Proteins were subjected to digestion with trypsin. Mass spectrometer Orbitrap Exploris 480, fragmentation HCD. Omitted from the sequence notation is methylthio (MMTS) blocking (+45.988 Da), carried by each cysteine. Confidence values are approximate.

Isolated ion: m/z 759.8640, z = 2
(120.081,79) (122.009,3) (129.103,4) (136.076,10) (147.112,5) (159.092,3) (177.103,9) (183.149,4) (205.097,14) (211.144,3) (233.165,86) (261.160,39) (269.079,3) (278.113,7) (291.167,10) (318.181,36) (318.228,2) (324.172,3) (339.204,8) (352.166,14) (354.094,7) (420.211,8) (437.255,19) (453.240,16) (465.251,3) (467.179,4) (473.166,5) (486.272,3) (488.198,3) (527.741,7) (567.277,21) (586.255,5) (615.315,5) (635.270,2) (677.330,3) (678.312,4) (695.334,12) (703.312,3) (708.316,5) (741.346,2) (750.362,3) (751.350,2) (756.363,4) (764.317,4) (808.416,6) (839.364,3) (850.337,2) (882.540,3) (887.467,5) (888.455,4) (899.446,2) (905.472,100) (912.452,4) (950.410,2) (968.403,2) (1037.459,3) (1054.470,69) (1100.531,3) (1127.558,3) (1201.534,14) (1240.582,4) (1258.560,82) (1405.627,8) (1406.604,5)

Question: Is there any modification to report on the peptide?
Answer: Negative.

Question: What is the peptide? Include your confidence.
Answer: LFGFCPLQFEGSK [99%]

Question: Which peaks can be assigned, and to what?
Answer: 147.112 = y1, 291.167 = y3, 420.211 = y4, 567.277 = y5, 695.334 = y6, 808.416 = y7, 905.472 = y8, 453.240 = y8^2+, 1054.470 = y9, 527.741 = y9^2+, 1201.534 = y10, 1258.560 = y11, 1405.627 = y12, 703.312 = y12^2+, 261.160 = b2, 318.181 = b3, 465.251 = b4, 129.103 = y1-H2O, 677.330 = y6-H2O, 678.312 = y6-NH3, 887.467 = y8-H2O, 233.165 = a2, 437.255 = a4, 751.350 = p-NH3^2+, 177.103 = FG-CO internal, 183.149 = PL-CO internal, 205.097 = FG internal, 211.144 = PL internal, 339.204 = PLQ internal, 352.166 = FGF internal, 354.094 = GFC internal, 486.272 = PLQF internal, 488.198 = CPLQ internal, 615.315 = PLQFE internal, 120.081 = imm. F

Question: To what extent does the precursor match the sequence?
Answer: m/z calculated: 759.8596. Resulting error: +5.8 ppm.

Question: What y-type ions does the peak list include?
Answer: y1, y3, y4, y5, y6, y7, y8, y9, y10, y11 and y12.